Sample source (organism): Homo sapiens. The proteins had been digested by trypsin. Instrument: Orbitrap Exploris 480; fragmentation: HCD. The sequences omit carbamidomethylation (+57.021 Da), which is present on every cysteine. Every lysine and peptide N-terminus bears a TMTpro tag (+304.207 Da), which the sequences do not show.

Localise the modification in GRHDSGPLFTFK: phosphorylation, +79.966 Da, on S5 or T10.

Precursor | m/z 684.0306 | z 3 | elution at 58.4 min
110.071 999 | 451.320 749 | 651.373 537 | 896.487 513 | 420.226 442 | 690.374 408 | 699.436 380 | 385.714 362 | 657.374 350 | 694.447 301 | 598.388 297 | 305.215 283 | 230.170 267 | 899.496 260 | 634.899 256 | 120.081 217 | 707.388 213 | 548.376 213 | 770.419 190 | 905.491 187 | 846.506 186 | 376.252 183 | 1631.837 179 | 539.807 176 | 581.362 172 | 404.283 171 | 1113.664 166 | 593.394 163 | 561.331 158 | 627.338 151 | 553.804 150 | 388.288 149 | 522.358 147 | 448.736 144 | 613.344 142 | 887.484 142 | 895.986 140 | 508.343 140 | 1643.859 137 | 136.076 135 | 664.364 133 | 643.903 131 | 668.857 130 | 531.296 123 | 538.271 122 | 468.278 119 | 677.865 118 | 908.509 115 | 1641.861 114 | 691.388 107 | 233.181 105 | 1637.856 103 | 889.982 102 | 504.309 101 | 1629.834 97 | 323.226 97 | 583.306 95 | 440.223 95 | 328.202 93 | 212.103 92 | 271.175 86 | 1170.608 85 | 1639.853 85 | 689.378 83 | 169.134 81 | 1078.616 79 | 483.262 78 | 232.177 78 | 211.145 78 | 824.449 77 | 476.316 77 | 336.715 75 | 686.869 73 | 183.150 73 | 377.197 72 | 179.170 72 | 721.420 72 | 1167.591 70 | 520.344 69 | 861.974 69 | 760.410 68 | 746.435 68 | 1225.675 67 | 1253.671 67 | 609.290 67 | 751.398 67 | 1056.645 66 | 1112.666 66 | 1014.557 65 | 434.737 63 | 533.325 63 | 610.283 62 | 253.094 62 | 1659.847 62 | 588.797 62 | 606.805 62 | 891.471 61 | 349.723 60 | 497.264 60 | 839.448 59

The location is S5: GRHDS[Phospho]GPLFTFK. S5, not T10, is consistent with y3 at 699.436, y4 at 846.506 and y7 at 1113.664.

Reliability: 99%
Fragment annotation:
ion	m/z
immonium H	110.071
immonium F	120.081
cleaved tag	305.215
b3++	328.202
b4++	385.714
b5-H3PO4++	420.226
b6-H3PO4++	448.736
y1	451.320
b7-H3PO4++	497.264
b8-H3PO4++	553.804
y2-NH3	581.362
y2	598.388
b9-H3PO4++	627.338
prec-H3PO4+++	651.373
b10-H3PO4++	677.865
y3	699.436
b11-H3PO4++	751.398
b4	770.419
b5-H3PO4	839.448
y4	846.506
y6	1056.645
y7	1113.664
b9-H3PO4	1253.671